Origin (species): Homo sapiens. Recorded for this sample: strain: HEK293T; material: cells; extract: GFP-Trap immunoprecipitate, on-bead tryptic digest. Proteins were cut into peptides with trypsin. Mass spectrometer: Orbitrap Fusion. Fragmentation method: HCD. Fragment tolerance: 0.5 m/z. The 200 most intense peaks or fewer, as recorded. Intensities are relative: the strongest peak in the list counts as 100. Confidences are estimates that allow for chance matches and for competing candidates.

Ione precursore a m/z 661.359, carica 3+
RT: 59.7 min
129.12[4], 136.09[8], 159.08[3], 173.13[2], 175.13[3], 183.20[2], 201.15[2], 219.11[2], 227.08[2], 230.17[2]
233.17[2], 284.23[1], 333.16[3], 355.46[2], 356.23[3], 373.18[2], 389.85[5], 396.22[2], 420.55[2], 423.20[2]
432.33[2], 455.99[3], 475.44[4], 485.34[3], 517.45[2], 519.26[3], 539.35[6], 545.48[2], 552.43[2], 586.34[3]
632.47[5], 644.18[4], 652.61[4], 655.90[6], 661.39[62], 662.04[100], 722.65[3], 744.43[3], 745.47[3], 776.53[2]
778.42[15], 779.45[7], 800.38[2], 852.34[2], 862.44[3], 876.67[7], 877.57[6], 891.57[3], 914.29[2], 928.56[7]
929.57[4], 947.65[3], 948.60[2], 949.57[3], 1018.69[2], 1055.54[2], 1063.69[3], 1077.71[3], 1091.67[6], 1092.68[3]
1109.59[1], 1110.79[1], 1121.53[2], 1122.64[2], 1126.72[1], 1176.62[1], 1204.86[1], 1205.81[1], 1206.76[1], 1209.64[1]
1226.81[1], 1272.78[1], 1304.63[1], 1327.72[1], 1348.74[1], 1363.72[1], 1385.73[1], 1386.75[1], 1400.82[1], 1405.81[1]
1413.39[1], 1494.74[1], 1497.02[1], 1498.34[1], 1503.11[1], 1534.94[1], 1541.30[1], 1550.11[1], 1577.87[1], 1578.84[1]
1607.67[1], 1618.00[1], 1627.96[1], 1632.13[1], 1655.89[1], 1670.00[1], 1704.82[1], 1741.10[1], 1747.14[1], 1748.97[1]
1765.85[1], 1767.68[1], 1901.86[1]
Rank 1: TQTVRGTLAYLPEEYIK - confident, 99%
Mods: none; Molecular formula: C90H144N22O28; Calculated monoisotopic mass: 1981.0520 Da; Backbone bonds with an ion: 8 of 16; Protein: Interleukin-1 receptor-associated kinase 1 (IRAK1, P51617); Observed mass: 1981.055 Da
Ions assigned: y1-H2O at 129.12, imm(Y) at 136.09, b2 at 230.17, b7^2 at 373.18, y6^2 at 389.85, b8-H2O^2 at 420.55, y3 at 423.20, b9-H2O^2 at 455.99, y4 at 552.43, b5 at 586.34, b7 at 744.43, y6 at 778.42, y6 M+1 at 779.45, y15^2 at 876.67, y7 at 891.57, b9 at 928.56, b9 M+1 at 929.57, b10 at 1091.67, b10 M+1 at 1092.68, a11 at 1176.62, b11 at 1204.86, b11 M+1 at 1205.81